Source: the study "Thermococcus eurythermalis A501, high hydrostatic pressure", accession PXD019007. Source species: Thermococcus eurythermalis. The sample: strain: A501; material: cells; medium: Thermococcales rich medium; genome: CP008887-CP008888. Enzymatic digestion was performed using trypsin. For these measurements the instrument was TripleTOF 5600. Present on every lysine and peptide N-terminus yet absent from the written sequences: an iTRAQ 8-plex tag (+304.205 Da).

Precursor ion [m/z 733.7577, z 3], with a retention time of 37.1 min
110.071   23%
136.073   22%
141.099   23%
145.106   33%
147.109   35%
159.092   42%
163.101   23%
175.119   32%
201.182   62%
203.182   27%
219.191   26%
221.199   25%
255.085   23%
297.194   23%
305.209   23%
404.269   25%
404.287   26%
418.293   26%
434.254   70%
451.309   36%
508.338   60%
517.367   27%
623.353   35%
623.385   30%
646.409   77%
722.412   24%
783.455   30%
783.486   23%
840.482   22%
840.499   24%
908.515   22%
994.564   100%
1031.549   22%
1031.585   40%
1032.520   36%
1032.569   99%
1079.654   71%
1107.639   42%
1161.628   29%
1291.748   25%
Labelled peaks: 110.071 is imm(H), 159.092 is imm(W), 404.287 is b1, 508.338 is y2, 517.367 is b2, 623.353 is y9-NH3++, 646.409 is b3, 783.455 is b4, 840.482 is b5, 908.515 is y5, 994.564 is b7, 1079.654 is a8, 1107.639 is b8, 1291.748 is b10
Rank 1: VLEHGPGLIAWVDGK (confidence 0.99)
Modified residues: only the fixed ones; Theoretical neutral mass: 2198.2673 Da; Matched intensity: 41%; From protein: Uncharacterized protein (TEU_08005, A0A097QUZ2); Location: 209-223; Taxon: Thermococcus eurythermalis